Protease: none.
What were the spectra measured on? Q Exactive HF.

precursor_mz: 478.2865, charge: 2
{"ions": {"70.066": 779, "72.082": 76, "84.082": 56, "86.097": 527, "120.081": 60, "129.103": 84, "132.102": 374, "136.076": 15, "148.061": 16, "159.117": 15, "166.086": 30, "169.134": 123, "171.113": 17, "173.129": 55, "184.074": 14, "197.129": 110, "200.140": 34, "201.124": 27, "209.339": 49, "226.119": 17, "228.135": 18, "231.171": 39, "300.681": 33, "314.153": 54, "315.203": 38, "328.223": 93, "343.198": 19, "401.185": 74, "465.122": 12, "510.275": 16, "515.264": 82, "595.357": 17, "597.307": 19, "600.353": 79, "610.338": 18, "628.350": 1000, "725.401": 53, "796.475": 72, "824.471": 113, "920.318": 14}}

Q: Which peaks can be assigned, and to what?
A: 132.102: y1 +L; 231.171: y2 +V; 328.223: y3 +P; 315.203: b3 +KVS; 515.264: b5 +PC; 628.350: b6 +L; 725.401: b7 +P; 824.471: b8 +V; 610.338: b6-18; 600.353: a6; 796.475: a8; 169.134: int PV-28; 197.129: int PV; 314.153: int PCL; 401.185: int SPCL; 510.275: int PCLPV; 70.066: Imm-P; 72.082: Imm-V; 84.082: Imm-K-17; 86.097: Imm-L/I

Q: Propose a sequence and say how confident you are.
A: KVSPCLPVL, probability 0.99